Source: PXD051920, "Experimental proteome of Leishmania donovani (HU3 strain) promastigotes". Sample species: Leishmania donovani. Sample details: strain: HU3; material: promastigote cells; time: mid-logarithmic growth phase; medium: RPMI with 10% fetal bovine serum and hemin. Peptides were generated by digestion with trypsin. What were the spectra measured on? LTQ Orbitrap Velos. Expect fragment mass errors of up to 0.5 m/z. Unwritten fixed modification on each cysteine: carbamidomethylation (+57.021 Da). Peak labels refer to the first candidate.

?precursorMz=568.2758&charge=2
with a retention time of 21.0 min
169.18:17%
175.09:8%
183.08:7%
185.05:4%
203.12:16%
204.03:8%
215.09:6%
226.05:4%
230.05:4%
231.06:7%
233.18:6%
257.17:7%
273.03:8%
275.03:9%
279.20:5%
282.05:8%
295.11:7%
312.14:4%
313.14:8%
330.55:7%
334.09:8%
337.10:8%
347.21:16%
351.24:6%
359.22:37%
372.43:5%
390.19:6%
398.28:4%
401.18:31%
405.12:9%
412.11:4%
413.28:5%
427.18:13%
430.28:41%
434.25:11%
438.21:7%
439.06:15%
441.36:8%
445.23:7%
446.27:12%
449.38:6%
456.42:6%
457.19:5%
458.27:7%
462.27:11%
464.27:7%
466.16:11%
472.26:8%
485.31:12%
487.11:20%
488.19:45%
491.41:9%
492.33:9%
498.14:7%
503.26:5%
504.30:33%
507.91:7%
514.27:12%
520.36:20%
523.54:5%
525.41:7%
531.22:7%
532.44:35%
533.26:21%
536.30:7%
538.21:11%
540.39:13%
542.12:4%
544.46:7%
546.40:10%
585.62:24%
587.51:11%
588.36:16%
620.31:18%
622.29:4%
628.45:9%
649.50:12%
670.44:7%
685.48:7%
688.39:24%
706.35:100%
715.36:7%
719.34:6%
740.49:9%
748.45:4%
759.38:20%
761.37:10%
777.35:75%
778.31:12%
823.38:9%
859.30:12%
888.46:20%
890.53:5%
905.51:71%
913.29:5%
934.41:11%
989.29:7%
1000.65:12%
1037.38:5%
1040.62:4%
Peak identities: 347.21 -> y3 +AEK; 434.25 -> y4 +S; 706.35 -> y7 +GTN; 777.35 -> y8 +A; 905.51 -> y9 +Q; 231.06 -> b2 +MV; 359.22 -> b3 +Q; 430.28 -> b4 +A; 487.11 -> b5 +G; 588.36 -> b6 +T; 531.22 -> y5-NH3; 688.39 -> y7-H2O; 759.38 -> y8-H2O; 888.46 -> y9-NH3; 413.28 -> b4-NH3; 203.12 -> a2; 761.37 -> a8; 778.31 -> y8 isotope
Sequence: MVQAGTNSAEK, very strong, 99%
Modifications: none
Elemental formula: C45H78N14O18S
Error: +2.7 ppm
Cleavages seen: 7 of 10
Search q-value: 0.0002
Precursor neutral mass: 1134.537 Da